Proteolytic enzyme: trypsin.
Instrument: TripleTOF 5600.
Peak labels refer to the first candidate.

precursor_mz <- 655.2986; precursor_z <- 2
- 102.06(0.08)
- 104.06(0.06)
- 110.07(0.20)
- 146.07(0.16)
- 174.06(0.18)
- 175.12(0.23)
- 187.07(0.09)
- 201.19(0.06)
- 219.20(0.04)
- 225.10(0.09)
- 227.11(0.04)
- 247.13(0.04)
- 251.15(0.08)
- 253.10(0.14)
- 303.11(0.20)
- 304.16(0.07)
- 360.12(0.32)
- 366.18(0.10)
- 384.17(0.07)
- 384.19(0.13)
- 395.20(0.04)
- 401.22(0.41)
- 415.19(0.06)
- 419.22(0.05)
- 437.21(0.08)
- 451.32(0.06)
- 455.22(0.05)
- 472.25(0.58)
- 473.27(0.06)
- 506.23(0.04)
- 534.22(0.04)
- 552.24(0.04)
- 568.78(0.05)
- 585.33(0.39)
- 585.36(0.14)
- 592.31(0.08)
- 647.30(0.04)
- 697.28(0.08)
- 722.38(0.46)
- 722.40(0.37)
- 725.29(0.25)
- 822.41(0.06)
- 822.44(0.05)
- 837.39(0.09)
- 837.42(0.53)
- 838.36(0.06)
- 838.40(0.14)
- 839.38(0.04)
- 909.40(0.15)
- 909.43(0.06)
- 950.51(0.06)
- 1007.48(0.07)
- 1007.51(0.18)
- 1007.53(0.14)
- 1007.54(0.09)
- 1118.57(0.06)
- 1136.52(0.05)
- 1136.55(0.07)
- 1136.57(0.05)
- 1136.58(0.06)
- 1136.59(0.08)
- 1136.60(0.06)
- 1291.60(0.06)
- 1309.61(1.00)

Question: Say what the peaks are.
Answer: 304.16 (y2 +ER), 401.22 (y3 +P), 472.25 (y4 +A), 585.33 (y5 +L), 722.40 (y6 +H), 837.42 (y7 +D), 419.22 (y7^2), 950.51 (y8 +I), 1007.53 (y9 +G), 1136.57 (y10 +E), 568.78 (y10^2), 303.11 (b2 +[+42.0106]-ME), 360.12 (b3 +G), 725.29 (b6 +IDH), 909.40 (b8 +LA), 384.19 (y3-NH3), 455.22 (y4-NH3), 1118.57 (y10-H2O), 1309.61 (parent), 253.10 (DH internal), 366.18 (IDH internal), 437.21 (DHLA internal)

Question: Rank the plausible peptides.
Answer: [+42.0106]-MEGIDHLAPER
Confidence in the match: 99%

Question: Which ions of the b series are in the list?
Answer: b2, b3, b6 and b8.

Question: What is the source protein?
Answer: Acyl-coenzyme A oxidase (Ahy_A01g002915, A0A445ES50), residues 1 to 11 (shared; other genes: 1).

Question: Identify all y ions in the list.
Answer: y2, y3, y4, y5, y6, y7, y8, y9 and y10.

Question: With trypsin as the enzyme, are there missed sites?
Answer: No missed sites.